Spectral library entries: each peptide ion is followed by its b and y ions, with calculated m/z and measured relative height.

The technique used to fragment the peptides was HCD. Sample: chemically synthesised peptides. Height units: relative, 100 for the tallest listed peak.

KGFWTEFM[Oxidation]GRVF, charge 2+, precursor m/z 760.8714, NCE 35
{166.0863, 32} <y(1)>
{186.1237, 47} <b(2)>
{265.1547, 16} <y(2)>
{333.1921, 95} <b(3)>
{421.2558, 13} <y(3)>
{478.2773, 66} <y(4)>
{519.2714, 76} <b(4)>
{620.3191, 21} <b(5)>
{625.3126, 24} <y(5)>
{628.7977, 24} <b(10)^2>
{678.3319, 5} <b(11)^2>
{749.3617, 29} <b(6)>
{772.3810, 47} <y(6)>
{896.4301, 18} <b(7)>
{901.4236, 47} <y(7)>
{1002.4713, 100} <y(8)>
{1188.5507, 34} <y(9)>
{1335.6190, 8} <y(10)>
{1392.6405, 16} <y(11)>

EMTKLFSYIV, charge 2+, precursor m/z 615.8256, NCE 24
{118.0863, 17} <y(1)>
{231.1703, 29} <y(2)>
{261.0904, 4} <b(2)>
{394.2336, 2} <y(3)>
{481.2657, 3} <y(4)>
{500.7440, 14} <b(8)^2>
{557.2861, 10} <b(9)^2>
{603.3171, 3} <b(5)>
{628.3341, 1} <y(5)>
{741.4182, 3} <y(6)>
{750.3855, 7} <b(6)>
{837.4175, 8} <b(7)>
{869.5131, 3} <y(7)>
{970.5608, 13} <y(8)>
{1000.4808, 100} <b(8)>
{1113.5649, 20} <b(9)>

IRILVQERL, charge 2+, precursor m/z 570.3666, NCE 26
{132.1019, 2} <y(1)>
{270.1924, 4} <b(2)>
{288.2030, 7} <y(2)>
{504.8193, 9} <b(8)^2>
{513.8246, 100} <y(8)^2>
{545.3042, 3} <y(4)>
{595.4290, 3} <b(5)>
{644.3726, 4} <y(5)>
{723.4875, 3} <b(6)>
{757.4567, 5} <y(6)>
{852.5302, 9} <b(7)>
{870.5407, 12} <y(7)>

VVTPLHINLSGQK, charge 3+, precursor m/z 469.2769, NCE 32
{147.1128, 13} <y(1)>
{199.1441, 38} <b(2)>
{275.1714, 3} <y(2)>
{300.1918, 4} <b(3)>
{332.1928, 9} <y(3)>
{419.2249, 12} <y(4)>
{448.7511, 62} <y(8)^2>
{505.2931, 17} <y(9)^2>
{532.3090, 7} <y(5)>
{553.8195, 77} <y(10)^2>
{604.3433, 100} <y(11)^2>
{646.3519, 33} <y(6)>
{653.8775, 6} <y(12)^2>
{759.4359, 41} <y(7)>
{896.4948, 41} <y(8)>
{1009.5789, 14} <y(9)>
{1106.6317, 7} <y(10)>

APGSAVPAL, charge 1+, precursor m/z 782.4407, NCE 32
{169.0972, 27} <b(2)>
{203.1390, 4} <y(2)>
{226.1186, 7} <b(3)>
{300.1918, 70} <y(3)>
{313.1506, 65} <b(4)>
{384.1878, 61} <b(5)>
{399.2602, 14} <y(4)>
{483.2562, 100} <b(6)>
{580.3090, 4} <b(7)>
{651.3461, 4} <b(8)>
{711.4036, 3} <y(8)>